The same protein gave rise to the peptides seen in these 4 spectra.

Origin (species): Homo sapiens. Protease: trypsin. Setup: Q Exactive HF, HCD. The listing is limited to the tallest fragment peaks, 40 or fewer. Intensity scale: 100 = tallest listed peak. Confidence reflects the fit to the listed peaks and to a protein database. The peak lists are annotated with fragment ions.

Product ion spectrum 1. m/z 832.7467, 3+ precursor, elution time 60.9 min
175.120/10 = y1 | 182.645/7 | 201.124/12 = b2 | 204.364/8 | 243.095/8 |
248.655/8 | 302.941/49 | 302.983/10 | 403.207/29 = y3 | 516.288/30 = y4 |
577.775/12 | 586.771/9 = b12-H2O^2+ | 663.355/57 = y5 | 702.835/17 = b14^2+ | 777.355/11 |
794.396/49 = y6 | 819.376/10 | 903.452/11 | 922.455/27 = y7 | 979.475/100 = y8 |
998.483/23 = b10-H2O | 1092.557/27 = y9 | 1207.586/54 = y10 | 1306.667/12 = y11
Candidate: ISKQQEGSSASSVDLGQMFINNR
Probability: 99%

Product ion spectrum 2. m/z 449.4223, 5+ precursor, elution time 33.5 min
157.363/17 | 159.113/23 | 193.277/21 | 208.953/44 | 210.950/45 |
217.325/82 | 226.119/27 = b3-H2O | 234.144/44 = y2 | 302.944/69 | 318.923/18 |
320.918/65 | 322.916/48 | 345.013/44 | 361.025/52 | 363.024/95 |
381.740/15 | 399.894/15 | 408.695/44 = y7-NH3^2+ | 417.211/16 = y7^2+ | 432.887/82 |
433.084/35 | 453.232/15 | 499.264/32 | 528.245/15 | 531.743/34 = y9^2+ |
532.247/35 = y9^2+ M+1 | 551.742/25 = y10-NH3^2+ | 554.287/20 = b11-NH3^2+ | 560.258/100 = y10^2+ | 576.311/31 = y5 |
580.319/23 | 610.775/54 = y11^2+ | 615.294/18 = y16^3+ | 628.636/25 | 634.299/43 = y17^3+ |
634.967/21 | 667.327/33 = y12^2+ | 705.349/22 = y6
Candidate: VGSVGHKMNLTGNDQEGRESK
Probability: 99%

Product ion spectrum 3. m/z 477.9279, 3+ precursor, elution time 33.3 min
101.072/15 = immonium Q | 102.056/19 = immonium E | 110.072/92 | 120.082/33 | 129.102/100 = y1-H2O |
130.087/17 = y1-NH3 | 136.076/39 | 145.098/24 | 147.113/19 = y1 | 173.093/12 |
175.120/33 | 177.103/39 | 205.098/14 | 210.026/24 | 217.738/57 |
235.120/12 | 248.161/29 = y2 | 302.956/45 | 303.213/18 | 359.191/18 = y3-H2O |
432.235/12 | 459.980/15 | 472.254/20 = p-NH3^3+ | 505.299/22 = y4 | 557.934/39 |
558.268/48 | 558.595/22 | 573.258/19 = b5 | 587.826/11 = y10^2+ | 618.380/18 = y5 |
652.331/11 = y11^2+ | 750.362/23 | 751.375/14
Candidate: KEADEQLIKETK
Probability: 99%

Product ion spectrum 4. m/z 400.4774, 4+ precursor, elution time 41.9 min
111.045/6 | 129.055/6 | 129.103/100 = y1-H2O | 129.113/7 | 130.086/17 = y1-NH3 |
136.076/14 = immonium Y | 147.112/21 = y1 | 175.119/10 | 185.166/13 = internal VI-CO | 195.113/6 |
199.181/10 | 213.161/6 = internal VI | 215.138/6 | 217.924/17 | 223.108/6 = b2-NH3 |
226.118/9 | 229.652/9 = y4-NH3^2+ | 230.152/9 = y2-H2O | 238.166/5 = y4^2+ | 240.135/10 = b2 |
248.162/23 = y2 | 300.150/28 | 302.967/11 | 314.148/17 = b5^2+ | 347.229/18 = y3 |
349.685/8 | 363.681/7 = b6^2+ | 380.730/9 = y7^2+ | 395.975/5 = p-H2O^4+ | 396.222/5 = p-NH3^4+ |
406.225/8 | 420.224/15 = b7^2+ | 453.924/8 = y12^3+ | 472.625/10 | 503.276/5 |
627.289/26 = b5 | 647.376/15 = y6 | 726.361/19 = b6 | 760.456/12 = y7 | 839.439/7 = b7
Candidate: [Gln->pyro-Glu]-QKYSHVILGDKVTK
Probability: 99%

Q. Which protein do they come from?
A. MAX gene-associated protein (MGA, Q8IWI9).